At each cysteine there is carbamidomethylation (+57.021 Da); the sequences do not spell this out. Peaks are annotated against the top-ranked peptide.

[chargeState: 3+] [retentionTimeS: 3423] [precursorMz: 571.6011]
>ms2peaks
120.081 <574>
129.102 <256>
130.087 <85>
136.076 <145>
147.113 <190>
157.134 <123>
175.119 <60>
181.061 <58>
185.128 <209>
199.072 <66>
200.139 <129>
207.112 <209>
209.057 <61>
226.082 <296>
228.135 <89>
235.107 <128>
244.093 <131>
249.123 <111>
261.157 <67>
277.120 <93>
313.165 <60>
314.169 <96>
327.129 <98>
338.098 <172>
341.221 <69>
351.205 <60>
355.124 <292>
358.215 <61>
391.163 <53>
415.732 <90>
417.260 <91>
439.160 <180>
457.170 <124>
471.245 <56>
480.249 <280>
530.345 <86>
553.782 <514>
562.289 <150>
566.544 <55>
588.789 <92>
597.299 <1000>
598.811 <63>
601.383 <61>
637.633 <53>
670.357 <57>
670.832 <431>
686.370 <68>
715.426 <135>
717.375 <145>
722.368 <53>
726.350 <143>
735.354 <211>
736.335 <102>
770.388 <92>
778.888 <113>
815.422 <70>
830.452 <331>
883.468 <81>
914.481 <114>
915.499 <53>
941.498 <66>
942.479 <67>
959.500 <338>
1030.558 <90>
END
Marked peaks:
y1 +K: 147.113
y3 +GG: 261.157
y4 +R: 417.260
y5 +I: 530.345
y6 +A: 601.383
y7 +N: 715.426
y7++: 358.215
y8 +D: 830.452
y8++: 415.732
y9 +E: 959.500
y9++: 480.249
y10++ +F: 553.782
y11++ +S: 597.299
y12++ +F: 670.832
y13++ +E: 735.354
b2 +EN: 244.093
y1-H2O: 129.102
y1-NH3: 130.087
y9-H2O: 941.498
y9-NH3: 942.479
y9-H2O++: 471.245
y11-NH3++: 588.789
y13-H2O++: 726.350
b2-H2O: 226.082
b3-H2O: 355.124
int AI-CO: 157.134
int AI: 185.128
int FS-CO: 207.112
int FS: 235.107
int EF-CO: 249.123
int EF: 277.120
int NEF: 391.163
imm(F): 120.081
Leading candidate: ENEFSFEDNAIRGGK
Estimated confidence: 99%
Calculated monoisotopic mass: 1711.7802 Da | From protein: Chromodomain-helicase-DNA-binding protein 4 (CHD4, Q14839) | Residues: 818-832 | Organism: Homo sapiens | Neutral mass: 1711.781 Da | Residues whose order the peaks leave open: E1-N2

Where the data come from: Species of origin: Homo sapiens. Conditions of this sample: strain: U2OS; treatment: hydroxyurea; time: 24 h; extract: His10-SUMO-2 conjugate purification (denaturing). Protease used: trypsin. Fragmented by HCD.